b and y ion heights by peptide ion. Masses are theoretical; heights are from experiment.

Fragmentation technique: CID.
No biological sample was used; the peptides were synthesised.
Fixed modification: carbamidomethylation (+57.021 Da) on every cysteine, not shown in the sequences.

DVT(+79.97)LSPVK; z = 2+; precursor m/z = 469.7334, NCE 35
1) 147.113 ... 4 "y1"
2) 215.103 ... 28 "b2"
3) 246.181 ... 2 "y2"
4) 272.179 ... 1 "y5^2"
5) 343.234 ... 22 "y3"
6) 396.117 ... 14 "b3"
7) 412.220 ... 31 "y7^2"
8) 430.266 ... 53 "y4"
9) 509.201 ... 7 "b4"
10) 543.350 ... 15 "y5"
11) 596.233 ... 12 "b5"
12) 724.364 ... 100 "y6"
13) 792.354 ... 6 "b7"

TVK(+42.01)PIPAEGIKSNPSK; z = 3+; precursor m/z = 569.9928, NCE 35
1) 201.123 ... 4 "b2"
2) 371.229 ... 19 "b3"
3) 415.740 ... 3 "y8^2"
4) 532.273 ... 3 "y5"
5) 564.306 ... 8 "y11^2"
6) 620.848 ... 3 "y12^2"
7) 660.367 ... 3 "y6"
8) 669.375 ... 100 "y13^2"
9) 754.428 ... 59 "y14^2"
10) 830.473 ... 1 "y8"
11) 1127.605 ... 3 "y11"

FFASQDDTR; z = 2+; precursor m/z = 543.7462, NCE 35
1) 175.119 ... 2 "y1"
2) 276.167 ... 16 "y2"
3) 295.144 ... 32 "b2"
4) 366.181 ... 12 "b3"
5) 391.194 ... 3 "y3"
6) 396.678 ... 4 "y7^2"
7) 453.213 ... 3 "b4"
8) 470.212 ... 7 "y8^2"
9) 506.221 ... 11 "y4"
10) 581.272 ... 3 "b5"
11) 634.279 ... 11 "y5"
12) 696.299 ... 2 "b6"
13) 721.311 ... 37 "y6"
14) 792.348 ... 100 "y7"
15) 811.326 ... 12 "b7"
16) 912.373 ... 1 "b8"
17) 939.417 ... 3 "y8"

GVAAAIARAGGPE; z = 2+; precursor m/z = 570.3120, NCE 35
1) 228.134 ... 3 "b3"
2) 245.113 ... 18 "y2"
3) 299.171 ... 6 "b4"
4) 302.135 ... 23 "y3"
5) 355.719 ... 2 "b8^2"
6) 359.156 ... 9 "y4"
7) 370.208 ... 16 "b5"
8) 419.748 ... 1 "b10^2"
9) 421.230 ... 1 "y9^2"
10) 430.193 ... 20 "y5"
11) 448.259 ... 3 "b11^2"
12) 456.749 ... 6 "y10^2"
13) 483.293 ... 34 "b6"
14) 492.267 ... 9 "y11^2"
15) 496.785 ... 14 "b12^2"
16) 541.801 ... 6 "y12^2"
17) 554.330 ... 23 "b7"
18) 586.294 ... 25 "y6"
19) 657.331 ... 35 "y7"
20) 710.431 ... 30 "b8"
21) 770.416 ... 27 "y8"
22) 781.468 ... 100 "b9"
23) 838.489 ... 42 "b10"
24) 841.453 ... 15 "y9"
25) 895.511 ... 20 "b11"
26) 912.490 ... 3 "y10"
27) 992.564 ... 2 "b12"

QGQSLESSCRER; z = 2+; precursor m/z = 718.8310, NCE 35
1) 397.682 ... 25 "y6^2"
2) 631.775 ... 25 "b11^2"
3) 654.802 ... 25 "y11^2"
4) 794.357 ... 100 "y6"
5) 1262.543 ... 50 "b11"